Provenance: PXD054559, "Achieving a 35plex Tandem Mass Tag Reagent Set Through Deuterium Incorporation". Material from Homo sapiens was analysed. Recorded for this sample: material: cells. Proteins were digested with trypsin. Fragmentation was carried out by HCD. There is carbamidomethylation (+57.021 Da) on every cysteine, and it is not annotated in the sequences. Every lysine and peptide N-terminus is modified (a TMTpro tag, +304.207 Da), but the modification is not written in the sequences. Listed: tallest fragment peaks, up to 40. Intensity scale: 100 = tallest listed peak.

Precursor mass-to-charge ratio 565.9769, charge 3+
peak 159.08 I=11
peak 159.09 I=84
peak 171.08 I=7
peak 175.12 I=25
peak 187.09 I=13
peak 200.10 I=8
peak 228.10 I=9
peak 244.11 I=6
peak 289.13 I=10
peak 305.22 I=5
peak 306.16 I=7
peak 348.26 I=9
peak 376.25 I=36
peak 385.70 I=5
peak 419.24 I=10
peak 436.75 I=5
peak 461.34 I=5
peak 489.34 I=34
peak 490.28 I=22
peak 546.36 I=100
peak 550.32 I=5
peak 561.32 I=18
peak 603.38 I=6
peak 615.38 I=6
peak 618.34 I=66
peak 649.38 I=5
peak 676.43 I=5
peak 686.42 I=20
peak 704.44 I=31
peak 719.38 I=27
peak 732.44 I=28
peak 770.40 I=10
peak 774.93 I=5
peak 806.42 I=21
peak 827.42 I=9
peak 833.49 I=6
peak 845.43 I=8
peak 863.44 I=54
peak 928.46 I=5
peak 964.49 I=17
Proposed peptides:
1. ALGWTGSTGAALMR, probability 99%
Modifications: only the fixed ones
Elemental formula: C68[13C]7H123N19[15N]2O21S
Calculated mass: 1694.9099 Da
Error: -0.6 ppm
Share of listed intensity explained: 85%
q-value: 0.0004
Protein match: Cytoplasmic 60S subunit biogenesis factor ZNF622 (ZNF622, Q969S3)
Neutral mass: 1694.909 Da
Fragment ions:
  175.12 y1
  306.16 y2
  419.24 y3
  490.28 y4
  561.32 y5
  618.34 y6
  719.38 y7
  806.42 y8
  863.44 y9
  964.49 y10
  376.25 b1
  489.34 b2
  546.36 b3
  732.44 b4
  833.49 b5
  289.13 y2-NH3
  845.43 y9-H2O
  348.26 a1
  461.34 a2
  704.44 a4
  159.08 int. TG
  200.10 int. GAA
  244.11 int. GW
  159.09 imm. W
  305.22 tag ion